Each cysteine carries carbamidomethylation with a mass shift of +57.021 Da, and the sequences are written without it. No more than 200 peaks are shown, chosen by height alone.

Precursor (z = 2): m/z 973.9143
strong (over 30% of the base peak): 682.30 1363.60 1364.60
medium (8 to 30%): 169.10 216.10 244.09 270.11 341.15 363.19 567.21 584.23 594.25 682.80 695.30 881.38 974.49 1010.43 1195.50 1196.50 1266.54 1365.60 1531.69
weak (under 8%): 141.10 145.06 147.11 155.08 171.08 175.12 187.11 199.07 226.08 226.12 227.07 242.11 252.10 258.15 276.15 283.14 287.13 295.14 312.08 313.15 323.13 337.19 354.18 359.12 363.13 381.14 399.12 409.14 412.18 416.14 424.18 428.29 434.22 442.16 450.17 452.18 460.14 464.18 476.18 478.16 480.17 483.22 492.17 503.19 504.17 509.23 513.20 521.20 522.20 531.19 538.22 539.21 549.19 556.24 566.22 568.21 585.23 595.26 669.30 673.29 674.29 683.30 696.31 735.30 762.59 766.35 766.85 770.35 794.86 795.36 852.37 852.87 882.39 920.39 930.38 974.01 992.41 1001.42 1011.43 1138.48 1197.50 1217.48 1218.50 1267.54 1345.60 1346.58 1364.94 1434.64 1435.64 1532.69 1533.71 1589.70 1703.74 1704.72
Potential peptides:
1. NEN[+0.9840]GPAPAGQEWTCASEK - 0.99
Calculated monoisotopic mass: 1945.8112 Da | Mass error: +1.5 ppm | Matched intensity: 79% | Bond coverage: 16 of 17 | Protein's organism: Myxococcus xanthus
Peak annotations:
141.10	internal PA-CO
147.11	y1
155.08	internal GP
169.10	internal PA
216.10	a2
226.08	b2-H2O
226.12	internal GPA
227.07	b2-NH3
244.09	b2
258.15	y2-H2O
270.11	internal N[+0.9840]GP
276.15	y2
337.19	internal PAPA
341.15	internal N[+0.9840]GPA
354.18	internal PAGQ
359.12	b3
363.19	y3
399.12	b4-NH3
416.14	b4
434.22	y4
483.22	internal PAGQE
513.20	b5
556.24	a6
566.22	b6-H2O
567.21	b6-NH3
568.21	b6-NH3 M+1
584.23	b6
585.23	b6 M+1
594.25	y5
595.26	y5 M+1
669.30	internal PAGQEW
673.29	y12-H2O 2+
682.30	y12 2+
682.80	y12 2+ M+1
683.30	y12 2+ M+2
695.30	y6
735.30	b8-NH3
766.35	y14 2+
766.85	y14 2+ M+1
794.86	y15 2+
795.36	y15 2+ M+1
852.37	y16 2+
852.87	y16 2+ M+1
881.38	y7
882.39	y7 M+1
992.41	y8-H2O
1010.43	y8
1011.43	y8 M+1
1138.48	y9
1195.50	y10
1196.50	y10 M+1
1197.50	y10 M+2
1266.54	y11
1267.54	y11 M+1
1345.60	y12-H2O
1363.60	y12
1364.60	y12 M+1
1365.60	y12 M+2
1434.64	y13
1435.64	y13 M+1
1531.69	y14
1532.69	y14 M+1
1533.71	y14 M+2
1703.74	y16

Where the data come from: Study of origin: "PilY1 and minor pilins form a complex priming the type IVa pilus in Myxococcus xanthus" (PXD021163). The sample was taken from Myxococcus xanthus DK 1622. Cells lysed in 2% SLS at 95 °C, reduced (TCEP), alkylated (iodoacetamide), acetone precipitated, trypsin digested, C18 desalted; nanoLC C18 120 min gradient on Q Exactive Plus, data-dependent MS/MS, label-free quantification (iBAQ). Experimental condition: strain: DK1622 derivative. The digest was prepared with trypsin.